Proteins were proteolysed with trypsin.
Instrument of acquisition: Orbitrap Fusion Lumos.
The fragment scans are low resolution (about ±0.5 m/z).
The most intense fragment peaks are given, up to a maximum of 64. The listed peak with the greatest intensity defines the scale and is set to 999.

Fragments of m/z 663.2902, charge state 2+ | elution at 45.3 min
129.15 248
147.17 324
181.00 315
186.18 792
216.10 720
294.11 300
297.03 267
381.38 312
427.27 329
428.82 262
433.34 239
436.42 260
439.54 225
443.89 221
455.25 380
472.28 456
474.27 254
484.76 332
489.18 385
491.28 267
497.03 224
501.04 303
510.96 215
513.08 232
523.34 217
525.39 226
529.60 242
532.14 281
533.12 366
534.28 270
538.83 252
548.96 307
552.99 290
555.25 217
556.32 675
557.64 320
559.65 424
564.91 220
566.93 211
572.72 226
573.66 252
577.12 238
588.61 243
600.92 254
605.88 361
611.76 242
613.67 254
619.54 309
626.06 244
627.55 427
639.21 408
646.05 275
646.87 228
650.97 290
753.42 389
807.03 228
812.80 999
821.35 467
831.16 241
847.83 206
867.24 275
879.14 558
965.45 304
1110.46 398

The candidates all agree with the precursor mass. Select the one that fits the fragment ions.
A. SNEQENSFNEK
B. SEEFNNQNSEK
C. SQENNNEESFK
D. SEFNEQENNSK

Candidate C, SQENNNEESFK. The counts of b and y ions that match are 4 for A, 3 for B, 12 for C and 3 for D.

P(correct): 99%
Peak labels:
147.17 → y1
294.11 → y2
381.38 → y3
639.21 → y5
753.42 → y6
491.28 → y8(2+)
1110.46 → y9
216.10 → b2
129.15 → y1-18
555.25 → b5-18